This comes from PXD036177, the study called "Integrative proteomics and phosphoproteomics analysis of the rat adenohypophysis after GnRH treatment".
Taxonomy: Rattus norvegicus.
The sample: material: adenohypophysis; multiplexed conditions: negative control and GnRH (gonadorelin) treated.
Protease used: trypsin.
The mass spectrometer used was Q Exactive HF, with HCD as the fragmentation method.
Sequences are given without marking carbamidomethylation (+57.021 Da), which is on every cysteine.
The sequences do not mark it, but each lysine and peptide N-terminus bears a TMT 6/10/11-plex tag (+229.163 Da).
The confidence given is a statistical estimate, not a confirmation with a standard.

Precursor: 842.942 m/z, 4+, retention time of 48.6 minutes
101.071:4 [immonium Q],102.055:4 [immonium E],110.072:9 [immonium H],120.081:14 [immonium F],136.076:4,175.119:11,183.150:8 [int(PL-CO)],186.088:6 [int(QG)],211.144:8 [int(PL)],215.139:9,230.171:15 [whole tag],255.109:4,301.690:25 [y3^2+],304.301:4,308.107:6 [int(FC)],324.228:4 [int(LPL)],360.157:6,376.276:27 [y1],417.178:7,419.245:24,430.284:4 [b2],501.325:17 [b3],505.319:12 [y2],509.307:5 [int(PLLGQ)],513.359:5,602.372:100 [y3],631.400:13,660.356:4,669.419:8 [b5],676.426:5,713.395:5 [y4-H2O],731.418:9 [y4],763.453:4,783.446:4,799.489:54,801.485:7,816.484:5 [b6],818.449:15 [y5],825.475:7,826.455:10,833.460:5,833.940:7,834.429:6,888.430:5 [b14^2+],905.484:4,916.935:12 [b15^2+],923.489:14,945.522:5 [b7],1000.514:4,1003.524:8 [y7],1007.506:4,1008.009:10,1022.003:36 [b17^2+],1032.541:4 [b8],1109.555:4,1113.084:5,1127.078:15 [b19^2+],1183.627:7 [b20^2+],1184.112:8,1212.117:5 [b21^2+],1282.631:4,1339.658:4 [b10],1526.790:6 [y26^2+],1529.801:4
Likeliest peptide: SLAPAFESFCQGNHGPLPLLGQSEPEK
Chance of being right: 99%
Modifications: only the fixed ones
Elemental formula: C145[13C]8H236N36[15N]2O45S
Monoisotopic mass: 3367.7277 Da
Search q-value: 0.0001
From protein: D-glutamate cyclase, mitochondrial (Dglucy, D4A9W3)
Protein positions: 60-86
Organism: Rattus norvegicus
Residues whose order the peaks leave open: P4-A5, F9-C10, Q11-H14, P16-L17, P18-L19